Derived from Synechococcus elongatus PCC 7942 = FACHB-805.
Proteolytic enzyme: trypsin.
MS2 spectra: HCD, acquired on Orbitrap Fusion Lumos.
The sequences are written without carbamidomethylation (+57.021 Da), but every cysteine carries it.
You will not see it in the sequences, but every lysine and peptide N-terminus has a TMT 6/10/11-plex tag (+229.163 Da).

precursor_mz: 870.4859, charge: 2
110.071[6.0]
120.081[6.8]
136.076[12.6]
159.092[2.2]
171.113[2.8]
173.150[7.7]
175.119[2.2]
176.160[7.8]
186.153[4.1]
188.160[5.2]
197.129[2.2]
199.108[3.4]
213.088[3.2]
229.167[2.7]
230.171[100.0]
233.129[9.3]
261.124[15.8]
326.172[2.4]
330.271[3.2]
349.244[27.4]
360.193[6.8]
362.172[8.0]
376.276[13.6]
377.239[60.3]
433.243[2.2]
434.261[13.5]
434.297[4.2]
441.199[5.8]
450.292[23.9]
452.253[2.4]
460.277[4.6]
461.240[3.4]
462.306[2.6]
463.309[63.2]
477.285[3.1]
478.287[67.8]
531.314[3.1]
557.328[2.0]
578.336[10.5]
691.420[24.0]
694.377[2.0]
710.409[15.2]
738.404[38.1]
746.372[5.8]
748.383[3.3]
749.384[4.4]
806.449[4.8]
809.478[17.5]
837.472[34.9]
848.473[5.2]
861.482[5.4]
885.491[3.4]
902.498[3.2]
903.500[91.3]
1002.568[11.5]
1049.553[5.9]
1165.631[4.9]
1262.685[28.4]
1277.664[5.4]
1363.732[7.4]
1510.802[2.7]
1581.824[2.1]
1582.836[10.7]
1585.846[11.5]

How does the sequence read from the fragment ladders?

Neutral mass 1738.957 Da (precursor m/z 870.4859, 2+).

y fragments, read from the C-terminus, starting with one water and one proton (19.018):
y1 376.276: +357.258 = K(+229.16)
y2 463.309: +87.033 = S
y3 578.336: +115.027 = D
y4 691.420: +113.084 = L/I
y5 806.449: +115.029 = D
y6 903.500: +97.051 = P
y7 1002.568: +99.068 = V
y8 1165.631: +163.063 = Y
y9 1262.685: +97.054 = P
y10 1363.732: +101.047 = T
From the last y ion up to MH+: 376.23 = F with the terminal +229.16

b fragments, read from the N-terminus, starting with one proton (1.007):
b1 377.239: +376.232 = F with the terminal +229.16
b2 478.287: +101.048 = T
b4 738.404: +260.117 = possibly L/I + M(+15.99), or P + Y
b5 837.472: +99.068 = V
b7 1049.553: +212.081 = possibly D + P
b9 1277.664: +228.111 = possibly D + L/I, or E + V, or M + P
Last b ion to MH+ minus water: 444.29 = possibly K(+229.16) + S

The matching sequence is FTPYVPDLDSK, which has a calculated mass of 1738.955 Da. The mass differences alone cannot distinguish L from I.

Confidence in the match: 0.99
Fragment assignments:
376.276 → y(1)
463.309 → y(2)
578.336 → y(3)
691.420 → y(4)
806.449 → y(5)
903.500 → y(6)
452.253 → y(6)^2
1002.568 → y(7)
1165.631 → y(8)
1262.685 → y(9)
1363.732 → y(10)
377.239 → b(1)
478.287 → b(2)
738.404 → b(4)
837.472 → b(5)
1049.553 → b(7)
1277.664 → b(9)
885.491 → y(6)-H2O
460.277 → b(2)-H2O
557.328 → b(3)-H2O
349.244 → a(1)
450.292 → a(2)
710.409 → a(4)
809.478 → a(5)
861.482 → p-H2O^2
171.113 → internal TP-CO
197.129 → internal VP
199.108 → internal TP
213.088 → internal PD
233.129 → internal PY-CO
261.124 → internal PY
326.172 → internal PDL
360.193 → internal PYV
362.172 → internal TPY
441.199 → internal PDLD
461.240 → internal TPYV
120.081 → F immonium
136.076 → Y immonium
230.171 → whole tag